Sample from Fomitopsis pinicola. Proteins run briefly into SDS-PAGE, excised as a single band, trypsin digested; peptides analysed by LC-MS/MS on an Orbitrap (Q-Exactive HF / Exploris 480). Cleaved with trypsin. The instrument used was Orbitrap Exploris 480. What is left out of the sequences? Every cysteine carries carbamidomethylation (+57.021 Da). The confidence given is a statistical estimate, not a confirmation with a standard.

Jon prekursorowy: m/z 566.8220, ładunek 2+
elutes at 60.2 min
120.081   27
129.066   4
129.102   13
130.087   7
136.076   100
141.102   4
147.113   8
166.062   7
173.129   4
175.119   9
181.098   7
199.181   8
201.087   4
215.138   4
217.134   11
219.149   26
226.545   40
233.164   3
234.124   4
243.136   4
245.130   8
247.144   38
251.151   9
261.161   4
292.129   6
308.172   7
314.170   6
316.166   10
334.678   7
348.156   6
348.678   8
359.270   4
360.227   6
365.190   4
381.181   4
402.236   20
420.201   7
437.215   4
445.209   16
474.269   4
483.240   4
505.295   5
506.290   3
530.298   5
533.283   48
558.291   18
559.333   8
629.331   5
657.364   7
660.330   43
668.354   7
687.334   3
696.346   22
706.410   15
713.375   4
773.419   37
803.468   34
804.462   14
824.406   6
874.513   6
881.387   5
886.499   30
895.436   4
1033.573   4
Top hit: VFIIGEEVAR
Probability correct: 0.99
Elemental formula: C52H85N13O15 | Precursor error: +0.6 ppm | Intensity explained: 28% | Backbone bonds with an ion: 6 of 9 | From protein: Pyruvate dehydrogenase E1 component subunit beta (FOMPIDRAFT_1046783, S8EHS1) | Neutral mass: 1131.629 Da | Residues the ladder does not order: G5-E6, E7-A9
Ions assigned: y1 +R 175.119; y4 +EVA 474.269; y6 +GE 660.330; y7 +I 773.419; y8 +I 886.499; y9 +F 1033.573; b2 +VF 247.144; b3 +I 360.227; a2 219.149; imm(F) 120.081
Apparently also in the isolation window: IHGGPAYQAPFAELVK [z=3] - y1 147.113; b2 251.151; b3 308.172; b6 533.283; b7 696.346; y6 706.410; y7 803.468; b8 824.406